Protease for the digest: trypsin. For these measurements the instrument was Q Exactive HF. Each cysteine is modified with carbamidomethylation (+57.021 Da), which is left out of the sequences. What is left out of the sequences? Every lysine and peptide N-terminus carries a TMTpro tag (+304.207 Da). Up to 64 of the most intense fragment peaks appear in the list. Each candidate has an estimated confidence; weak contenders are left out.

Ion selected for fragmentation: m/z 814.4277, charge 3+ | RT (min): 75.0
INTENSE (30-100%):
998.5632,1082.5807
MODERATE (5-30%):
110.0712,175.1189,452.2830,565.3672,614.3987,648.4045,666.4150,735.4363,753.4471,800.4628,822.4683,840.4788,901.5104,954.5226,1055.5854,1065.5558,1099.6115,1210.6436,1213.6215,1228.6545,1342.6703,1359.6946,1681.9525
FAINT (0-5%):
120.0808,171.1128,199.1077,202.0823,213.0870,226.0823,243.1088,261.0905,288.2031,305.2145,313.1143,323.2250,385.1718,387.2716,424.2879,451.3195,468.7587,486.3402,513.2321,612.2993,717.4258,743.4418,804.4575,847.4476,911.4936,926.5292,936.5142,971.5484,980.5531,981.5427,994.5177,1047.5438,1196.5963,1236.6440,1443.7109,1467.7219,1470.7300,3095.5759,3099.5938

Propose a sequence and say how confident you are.
FITSSNQMETPTGEQVVLR 0.99

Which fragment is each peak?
{"120.08": "immonium F", "171.11": "internal TP-CO", "175.12": "y1", "199.11": "internal TP", "202.08": "internal SN", "243.11": "internal NQ", "261.09": "internal ME", "288.20": "y2", "305.21": "intact tag", "385.17": "internal PTGE", "387.27": "y3", "424.29": "a1", "452.28": "b1", "486.34": "y4", "513.23": "internal PTGEQ", "565.37": "b2", "612.30": "internal PTGEQV", "614.40": "y5", "648.40": "b3-H2O", "666.42": "b3", "735.44": "b4-H2O", "743.44": "y6", "753.45": "b4", "800.46": "y7", "822.47": "b5-H2O", "840.48": "b5", "901.51": "y8", "926.53": "a6", "936.51": "b6-H2O", "954.52": "b6", "980.55": "y9-H2O", "981.54": "y9-NH3", "998.56": "y9", "1065.56": "b7-NH3", "1082.58": "b7", "1099.61": "y10", "1196.60": "b8-NH3", "1210.64": "y11-H2O", "1213.62": "b8", "1228.65": "y11", "1342.67": "b9", "1359.69": "y12", "1443.71": "b10", "1470.73": "y13-NH3"}

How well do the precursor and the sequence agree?
The m/z calculates to 814.4270, so the error is +0.8 ppm.

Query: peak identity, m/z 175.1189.
The ion at m/z 175.1189 is y1, corresponding to the last residue (R), charge 1+.